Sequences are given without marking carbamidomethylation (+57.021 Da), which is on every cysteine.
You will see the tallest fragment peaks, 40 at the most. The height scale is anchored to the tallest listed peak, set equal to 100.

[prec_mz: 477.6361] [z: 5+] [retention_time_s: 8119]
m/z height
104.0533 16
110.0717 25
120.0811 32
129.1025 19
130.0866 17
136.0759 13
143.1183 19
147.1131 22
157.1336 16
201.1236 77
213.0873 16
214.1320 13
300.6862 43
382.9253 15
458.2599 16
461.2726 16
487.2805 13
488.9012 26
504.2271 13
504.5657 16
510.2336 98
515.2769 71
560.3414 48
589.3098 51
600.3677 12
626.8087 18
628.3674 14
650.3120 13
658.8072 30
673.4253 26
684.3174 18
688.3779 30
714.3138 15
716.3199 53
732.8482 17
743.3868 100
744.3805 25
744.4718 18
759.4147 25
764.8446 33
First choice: GRIMGLDLPDGGHLTHGFM(+15.99)TDK
Match confidence: 0.90
Modifications: oxidation on M19
Elemental formula: C102H162N30O32S2
Monoisotopic mass: 2383.1413 Da
Error: +1.2 ppm
Explained intensity: 57%
Cleavages seen: 9 of 21
Measured neutral mass: 2383.144 Da
Order not fixed by the main ion series: G1-R2, I3-M4, L6-D7, G11-H16, G17-D21
Peak identities:
743.3868  b7
510.2336  y14(3+)
515.2769  b5
716.3199  y13(2+)
764.8446  y14(2+)
120.0811  Imm-F
658.8072  y12(2+)
110.0717  Imm-H
147.1131  y1
129.1025  y1-H2O
626.8087  y12-CH4SO(2+)
684.3174  y13-CH4SO(2+)
130.0866  y1-NH3
732.8482  y14-CH4SO(2+)
458.2599  b4
213.0873  internal PD
104.0533  Imm-M
714.3138  y6
214.1320  b2
487.2805  a5
650.3120  y6-CH4SO

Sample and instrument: The sample comes from Homo sapiens. The sample: method: Q Exactive, LC-MS/MS. The method of fragmentation was HCD.